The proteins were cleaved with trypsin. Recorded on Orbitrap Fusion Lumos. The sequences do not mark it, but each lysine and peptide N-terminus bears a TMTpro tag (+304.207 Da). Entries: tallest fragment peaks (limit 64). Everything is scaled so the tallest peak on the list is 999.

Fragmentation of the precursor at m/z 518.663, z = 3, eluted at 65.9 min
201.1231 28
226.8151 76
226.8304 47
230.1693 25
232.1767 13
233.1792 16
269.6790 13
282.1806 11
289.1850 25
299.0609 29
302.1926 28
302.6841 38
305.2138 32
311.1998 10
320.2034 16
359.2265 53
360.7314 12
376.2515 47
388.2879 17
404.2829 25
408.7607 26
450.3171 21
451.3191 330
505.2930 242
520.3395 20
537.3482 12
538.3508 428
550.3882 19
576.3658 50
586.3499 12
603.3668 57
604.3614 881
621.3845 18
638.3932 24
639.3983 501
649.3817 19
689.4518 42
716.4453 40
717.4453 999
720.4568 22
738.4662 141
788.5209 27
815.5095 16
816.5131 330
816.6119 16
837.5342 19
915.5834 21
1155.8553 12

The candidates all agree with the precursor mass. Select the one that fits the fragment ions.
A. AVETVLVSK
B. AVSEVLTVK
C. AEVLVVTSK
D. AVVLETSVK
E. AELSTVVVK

It's C: AEVLVVTSK. Matched b and y ions per candidate: 5 for A, 3 for B, 13 for C, 5 for D and 4 for E.

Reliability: firm
Assignments:
b4: 717.4453
b3: 604.3614
y3: 639.3983
y2: 538.3508
y1: 451.3191
b5: 816.5131
b2: 505.2930
y4: 738.4662
a3: 576.3658
b1: 376.2515
a4: 689.4518
tag ion: 305.2138
int VT: 201.1231
a5: 788.5209
y4-H2O: 720.4568
b6: 915.5834
y2-H2O: 520.3395
y5: 837.5342
y3-H2O: 621.3845
y3++: 320.2034
y2++: 269.6790
b3-H2O: 586.3499
y4-H2O++: 360.7314
y3-H2O++: 311.1998